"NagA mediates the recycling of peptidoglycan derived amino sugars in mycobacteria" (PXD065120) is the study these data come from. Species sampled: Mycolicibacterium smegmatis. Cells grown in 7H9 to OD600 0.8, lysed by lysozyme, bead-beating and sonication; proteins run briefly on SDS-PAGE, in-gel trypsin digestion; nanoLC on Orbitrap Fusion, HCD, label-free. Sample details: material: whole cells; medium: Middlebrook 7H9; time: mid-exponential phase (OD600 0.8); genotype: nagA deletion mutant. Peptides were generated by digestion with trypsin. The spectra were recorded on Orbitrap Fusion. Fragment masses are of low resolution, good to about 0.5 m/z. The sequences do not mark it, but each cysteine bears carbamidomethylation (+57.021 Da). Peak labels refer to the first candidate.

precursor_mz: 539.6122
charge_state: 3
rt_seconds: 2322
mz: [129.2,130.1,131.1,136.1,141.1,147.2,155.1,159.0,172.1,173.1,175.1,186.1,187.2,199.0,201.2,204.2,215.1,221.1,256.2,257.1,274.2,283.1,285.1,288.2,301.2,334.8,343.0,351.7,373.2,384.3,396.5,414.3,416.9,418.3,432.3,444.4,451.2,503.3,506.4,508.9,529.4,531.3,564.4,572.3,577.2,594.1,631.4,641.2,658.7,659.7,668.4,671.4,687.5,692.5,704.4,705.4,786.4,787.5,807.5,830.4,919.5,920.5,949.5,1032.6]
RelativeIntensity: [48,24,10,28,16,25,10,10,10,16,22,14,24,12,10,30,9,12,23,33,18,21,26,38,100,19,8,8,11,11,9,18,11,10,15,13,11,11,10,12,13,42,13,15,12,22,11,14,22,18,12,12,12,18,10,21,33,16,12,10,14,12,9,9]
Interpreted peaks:
147.2 y1+ +K
204.2 y2+ +G
301.2 y3+ +P
786.4 y7+
949.5 y8+ +Y
285.1 b2+ +HF
432.3 b3+ +F
531.3 b4+ +V
668.4 b5+ +H
334.8 b5++
129.2 y1-H2O+
187.2 y2-NH3+
414.3 b3-H2O+
257.1 a2+
503.3 a4+
136.1 Imm-Y
787.5 y7+ iso1
What it could be:
* HFFVHYKDLEPGK, 99%
Modifications: none | Calculated monoisotopic mass: 1615.8147 Da | Mass error: +0.0 ppm | Intensity explained: 43% | Protein match: Inorganic pyrophosphatase (ppa, I7FU54) | Precursor neutral mass: 1615.815 Da | Residues the ladder does not order: H1-F2, K7-E10